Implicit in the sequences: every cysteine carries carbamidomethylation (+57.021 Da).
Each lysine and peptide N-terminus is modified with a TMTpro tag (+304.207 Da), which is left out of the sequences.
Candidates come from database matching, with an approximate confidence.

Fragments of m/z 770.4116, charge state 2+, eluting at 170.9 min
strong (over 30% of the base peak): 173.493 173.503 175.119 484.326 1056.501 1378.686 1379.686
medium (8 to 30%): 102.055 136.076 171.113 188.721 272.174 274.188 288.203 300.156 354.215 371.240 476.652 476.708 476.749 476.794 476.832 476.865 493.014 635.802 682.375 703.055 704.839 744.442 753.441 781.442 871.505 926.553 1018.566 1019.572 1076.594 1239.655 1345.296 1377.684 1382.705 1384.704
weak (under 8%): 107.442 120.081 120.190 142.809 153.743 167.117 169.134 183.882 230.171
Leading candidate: TFEVCDLPVR (0.99)
Molecular formula: C62[13C]7H111N15[15N]2O20S | Precursor error: -0.1 ppm | Bond coverage: 6 of 9 | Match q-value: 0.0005 | Species: Mus musculus | Neutral mass: 1538.809 Da | Stretches of unproven order: T1-E3, C5-D6
Fragment annotation: 484.326 y4, 1056.501 b6, 175.119 y1, 371.240 y3, 274.188 y2, 682.375 b3, 781.442 b4, 354.215 y3-NH3, 102.055 imm E, 120.081 imm F

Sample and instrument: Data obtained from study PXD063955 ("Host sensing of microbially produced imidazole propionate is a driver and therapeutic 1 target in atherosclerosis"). Sample organism: Mus musculus. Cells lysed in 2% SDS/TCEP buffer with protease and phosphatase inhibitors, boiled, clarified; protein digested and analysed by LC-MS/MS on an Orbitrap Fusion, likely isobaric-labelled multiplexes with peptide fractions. Digest: trypsin. Spectra were acquired by HCD fragmentation; the instrument was Orbitrap Fusion.